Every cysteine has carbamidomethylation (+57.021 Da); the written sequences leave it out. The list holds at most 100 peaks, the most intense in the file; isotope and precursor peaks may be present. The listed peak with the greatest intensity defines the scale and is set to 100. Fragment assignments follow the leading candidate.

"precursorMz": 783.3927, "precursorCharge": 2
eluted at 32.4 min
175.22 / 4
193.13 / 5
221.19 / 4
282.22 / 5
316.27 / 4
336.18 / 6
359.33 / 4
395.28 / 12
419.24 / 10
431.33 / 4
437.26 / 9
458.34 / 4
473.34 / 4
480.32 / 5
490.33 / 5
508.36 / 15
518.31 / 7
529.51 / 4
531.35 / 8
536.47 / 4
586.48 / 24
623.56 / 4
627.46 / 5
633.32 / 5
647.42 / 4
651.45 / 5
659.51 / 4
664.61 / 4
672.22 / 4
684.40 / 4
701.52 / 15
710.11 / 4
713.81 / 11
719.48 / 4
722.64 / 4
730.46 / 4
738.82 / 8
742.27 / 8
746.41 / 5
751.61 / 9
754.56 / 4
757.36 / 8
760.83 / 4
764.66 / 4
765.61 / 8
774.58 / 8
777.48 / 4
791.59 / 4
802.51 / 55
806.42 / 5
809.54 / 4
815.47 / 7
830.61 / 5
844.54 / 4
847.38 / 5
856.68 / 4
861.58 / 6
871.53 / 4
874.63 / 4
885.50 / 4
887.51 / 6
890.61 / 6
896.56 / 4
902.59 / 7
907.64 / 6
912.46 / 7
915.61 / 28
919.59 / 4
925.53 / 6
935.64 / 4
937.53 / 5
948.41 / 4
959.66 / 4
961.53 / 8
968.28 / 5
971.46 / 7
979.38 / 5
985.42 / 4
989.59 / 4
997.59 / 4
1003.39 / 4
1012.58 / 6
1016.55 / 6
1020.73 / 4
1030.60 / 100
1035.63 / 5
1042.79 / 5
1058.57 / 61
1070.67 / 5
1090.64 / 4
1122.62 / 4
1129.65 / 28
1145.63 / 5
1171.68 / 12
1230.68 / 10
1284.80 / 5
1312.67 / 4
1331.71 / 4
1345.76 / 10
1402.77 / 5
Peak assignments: 175.22 y1, 359.33 y3, 458.34 y4, 529.51 y5, 586.48 y6, 701.52 y7, 802.51 y8, 915.61 y9, 1030.60 y10, 1129.65 y11, 1230.68 y12, 1345.76 y13, 221.19 b2, 336.18 b3, 437.26 b4, 651.45 b6, 684.40 y7-NH3, 1012.58 y10-H2O, 419.24 b4-H2O, 518.31 b5-H2O, 633.32 b6-H2O, 746.41 b7-H2O, 847.38 b8-H2O, 193.13 a2, 508.36 a5
Candidate: GYDTVDITDGAVIAR (prob. 99%)
Mods: none
Elemental formula: C67H108N18O25
Calculated monoisotopic mass: 1564.7733 Da
Error: -1.6 ppm
Matched intensity: 46%
Neutral mass: 1564.771 Da
Order not fixed by the main ion series: G1-Y2, I13-A14

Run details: Recorded for this sample: run type: fraction series; organism: Candidatus Nanohaloarchaeum antarcticus with Halorubrum lacusprofundi (enrichment co-culture); material: cells (whole cell protein extract); extract: SDS-PAGE gel slice, in-gel trypsin digest; fraction: gel slice 52-95 kDa. The protease here was trypsin. Note that the instrument was Orbitrap Fusion Lumos. The fragment scans are low resolution (about ±0.5 m/z).